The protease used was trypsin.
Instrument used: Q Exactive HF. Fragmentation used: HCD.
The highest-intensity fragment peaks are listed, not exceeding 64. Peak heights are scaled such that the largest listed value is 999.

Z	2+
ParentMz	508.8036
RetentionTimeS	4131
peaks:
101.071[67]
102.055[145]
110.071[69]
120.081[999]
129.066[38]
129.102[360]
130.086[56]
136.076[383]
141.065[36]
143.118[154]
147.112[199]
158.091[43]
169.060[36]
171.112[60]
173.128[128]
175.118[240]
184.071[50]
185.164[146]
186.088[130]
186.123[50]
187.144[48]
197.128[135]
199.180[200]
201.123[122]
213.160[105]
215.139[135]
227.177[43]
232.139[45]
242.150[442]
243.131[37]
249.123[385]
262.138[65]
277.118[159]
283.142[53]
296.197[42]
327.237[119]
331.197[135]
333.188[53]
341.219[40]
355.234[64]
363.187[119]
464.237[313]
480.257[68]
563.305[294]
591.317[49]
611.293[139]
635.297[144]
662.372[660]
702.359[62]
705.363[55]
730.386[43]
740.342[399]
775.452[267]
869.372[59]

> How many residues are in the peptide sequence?
10 amino acid residues.

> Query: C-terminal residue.
Lysine, i.e. K.

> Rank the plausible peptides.
1. AGLIVVTTDK (high)

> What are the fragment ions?
101.071 a_2, 129.066 b_2, 129.102 y_1-18, 130.086 y_1-17, 147.112 y_1, 242.150 b_3, 262.138 y_2, 327.237 a_4, 355.234 b_4, 363.187 y_3, 464.237 y_4, 563.305 y_5, 662.372 y_6, 775.452 y_7

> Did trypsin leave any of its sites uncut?
Missed cleavages: none.

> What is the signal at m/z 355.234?
Identity of m/z 355.234: b_4 - the first 4 residues (AGLI), charge 1+.

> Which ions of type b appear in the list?
b2, b3 and b4.

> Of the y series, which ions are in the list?
y1, y2, y3, y4, y5, y6 and y7.